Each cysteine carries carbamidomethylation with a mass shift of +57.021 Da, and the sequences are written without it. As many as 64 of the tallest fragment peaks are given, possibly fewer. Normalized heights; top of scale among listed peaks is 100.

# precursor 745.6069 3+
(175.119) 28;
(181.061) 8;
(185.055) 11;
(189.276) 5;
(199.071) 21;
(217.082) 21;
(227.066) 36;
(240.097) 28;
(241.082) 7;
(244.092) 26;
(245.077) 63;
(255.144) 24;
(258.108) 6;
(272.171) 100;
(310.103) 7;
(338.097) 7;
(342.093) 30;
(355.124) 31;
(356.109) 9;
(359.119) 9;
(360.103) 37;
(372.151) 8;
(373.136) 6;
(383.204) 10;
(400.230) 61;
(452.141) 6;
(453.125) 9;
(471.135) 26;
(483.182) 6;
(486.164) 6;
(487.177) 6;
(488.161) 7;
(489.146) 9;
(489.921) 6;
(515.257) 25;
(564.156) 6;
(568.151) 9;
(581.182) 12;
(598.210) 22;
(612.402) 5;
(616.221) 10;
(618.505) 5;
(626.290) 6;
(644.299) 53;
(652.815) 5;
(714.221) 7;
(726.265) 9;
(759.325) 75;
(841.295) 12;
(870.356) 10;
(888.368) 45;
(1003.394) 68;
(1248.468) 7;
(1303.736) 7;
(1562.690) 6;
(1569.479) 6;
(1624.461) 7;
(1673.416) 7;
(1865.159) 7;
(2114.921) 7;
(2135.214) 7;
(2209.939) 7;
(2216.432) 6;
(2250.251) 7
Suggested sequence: EQDQDQDEDEDEDEDQPR [99%]
Modifications: none | Molecular formula: C84H123N25O47 | Theoretical neutral mass: 2233.8003 Da | Error: -0.6 ppm | Bonds covered: 11 of 17 | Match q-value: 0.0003 | Observed mass: 2233.799 Da | Residues the ladder does not order: E1-Q2, Q4-D5, Q6-E10
Interpreted peaks:
ion	m/z
y1+	175.119
int DE-CO	217.082
int DE-H2O	227.066
b2-H2O+	240.097
b2-NH3+	241.082
int QD	244.092
int DE	245.077
y2-NH3+	255.144
b2+	258.108
y2+	272.171
int DED-H2O	342.093
b3-H2O+	355.124
b3-NH3+	356.109
int DQD	359.119
int DED	360.103
int QDQ	372.151
b3+	373.136
y3-NH3+	383.204
y3+	400.230
b4-H2O+	483.182
int QDQD	487.177
int DQDE	488.161
int DEDE	489.146
y4+	515.257
b5-H2O+	598.210
b5+	616.221
y5-H2O+	626.290
y5+	644.299
b6-H2O+	726.265
y6+	759.325
b7-H2O+	841.295
y7-H2O+	870.356
y7+	888.368
y8+	1003.394

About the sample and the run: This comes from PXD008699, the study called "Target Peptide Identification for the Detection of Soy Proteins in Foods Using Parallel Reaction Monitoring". Derived from Glycine max. Sample details: material: seed (soy ingredient); extract: Tris-HCl urea DTT PVPP buffer, tryptic digest. Peptides were generated by digestion with trypsin. The spectra come from Q Exactive, and fragmentation was by HCD.